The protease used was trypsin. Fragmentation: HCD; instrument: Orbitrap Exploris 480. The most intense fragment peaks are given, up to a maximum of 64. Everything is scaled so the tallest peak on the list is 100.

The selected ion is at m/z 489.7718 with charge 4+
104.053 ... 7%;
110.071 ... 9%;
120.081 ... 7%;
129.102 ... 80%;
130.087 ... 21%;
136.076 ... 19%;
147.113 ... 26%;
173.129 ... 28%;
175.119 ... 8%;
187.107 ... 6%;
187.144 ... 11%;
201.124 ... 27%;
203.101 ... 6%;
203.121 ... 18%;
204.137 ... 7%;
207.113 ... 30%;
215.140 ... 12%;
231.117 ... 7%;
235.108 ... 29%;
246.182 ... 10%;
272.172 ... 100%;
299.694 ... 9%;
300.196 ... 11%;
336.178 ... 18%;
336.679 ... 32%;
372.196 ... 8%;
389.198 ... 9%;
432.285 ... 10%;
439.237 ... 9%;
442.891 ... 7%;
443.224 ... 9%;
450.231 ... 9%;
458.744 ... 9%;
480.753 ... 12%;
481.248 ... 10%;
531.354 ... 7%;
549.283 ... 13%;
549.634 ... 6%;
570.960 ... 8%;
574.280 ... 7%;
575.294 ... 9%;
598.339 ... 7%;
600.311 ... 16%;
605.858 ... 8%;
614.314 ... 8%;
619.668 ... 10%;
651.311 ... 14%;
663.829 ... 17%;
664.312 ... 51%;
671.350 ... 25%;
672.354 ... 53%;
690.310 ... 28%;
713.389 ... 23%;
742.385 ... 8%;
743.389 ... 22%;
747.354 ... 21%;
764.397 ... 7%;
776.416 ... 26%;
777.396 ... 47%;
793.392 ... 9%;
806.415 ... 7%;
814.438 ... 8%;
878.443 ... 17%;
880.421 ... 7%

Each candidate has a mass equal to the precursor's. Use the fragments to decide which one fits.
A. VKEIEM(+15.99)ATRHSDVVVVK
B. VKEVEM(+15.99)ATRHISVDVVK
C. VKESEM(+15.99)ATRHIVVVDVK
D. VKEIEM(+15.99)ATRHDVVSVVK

D, namely VKEIEM(+15.99)ATRHDVVSVVK.

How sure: firm
Peaks accounted for: 104.053 Imm-M, 110.071 Imm-H, 129.102 y1-H2O, 130.087 y1-NH3, 147.113 y1, 173.129 y3(2+), 246.182 y2, 432.285 y4, 442.891 b11(3+), 443.224 b11(3+)+i, 531.354 y5, 570.960 b15(3+), 605.858 y11(2+), 619.668 y16(3+), 663.829 b11(2+), 806.415 b14(2+)